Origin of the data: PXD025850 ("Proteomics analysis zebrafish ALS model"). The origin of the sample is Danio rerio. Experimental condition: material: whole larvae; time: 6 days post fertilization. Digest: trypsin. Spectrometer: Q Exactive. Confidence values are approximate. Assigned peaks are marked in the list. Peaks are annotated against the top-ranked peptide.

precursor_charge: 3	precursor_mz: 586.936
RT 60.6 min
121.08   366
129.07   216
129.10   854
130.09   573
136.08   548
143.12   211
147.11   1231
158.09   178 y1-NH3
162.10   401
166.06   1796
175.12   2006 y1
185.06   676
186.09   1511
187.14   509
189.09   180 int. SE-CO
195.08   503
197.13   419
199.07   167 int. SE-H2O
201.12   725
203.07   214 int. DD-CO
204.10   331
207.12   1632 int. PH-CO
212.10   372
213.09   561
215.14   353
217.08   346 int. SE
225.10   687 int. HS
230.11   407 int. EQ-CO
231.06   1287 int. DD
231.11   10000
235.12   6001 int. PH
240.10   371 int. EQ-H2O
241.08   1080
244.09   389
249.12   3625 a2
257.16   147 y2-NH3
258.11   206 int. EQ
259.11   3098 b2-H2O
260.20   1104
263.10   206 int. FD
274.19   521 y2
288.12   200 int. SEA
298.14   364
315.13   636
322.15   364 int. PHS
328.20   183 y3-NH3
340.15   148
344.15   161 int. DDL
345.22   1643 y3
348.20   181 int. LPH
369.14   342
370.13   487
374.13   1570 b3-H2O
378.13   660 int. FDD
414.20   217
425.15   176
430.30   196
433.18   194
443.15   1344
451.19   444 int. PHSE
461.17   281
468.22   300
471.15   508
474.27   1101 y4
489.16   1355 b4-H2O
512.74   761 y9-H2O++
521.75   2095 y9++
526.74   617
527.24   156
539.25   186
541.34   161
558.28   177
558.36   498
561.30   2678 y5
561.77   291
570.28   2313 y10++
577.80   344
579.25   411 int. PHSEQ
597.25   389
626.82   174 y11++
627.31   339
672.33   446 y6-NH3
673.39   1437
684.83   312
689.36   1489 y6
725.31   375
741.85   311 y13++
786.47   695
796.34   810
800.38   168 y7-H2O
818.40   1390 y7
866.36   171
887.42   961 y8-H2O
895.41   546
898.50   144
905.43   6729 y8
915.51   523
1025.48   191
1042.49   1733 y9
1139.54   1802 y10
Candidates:
#1 EFDDLPHSEQSEAVR, probability 0.99
Mods: none
Calculated mass: 1757.7857 Da
Intensity explained: 58%
Cleavages seen: 12 of 14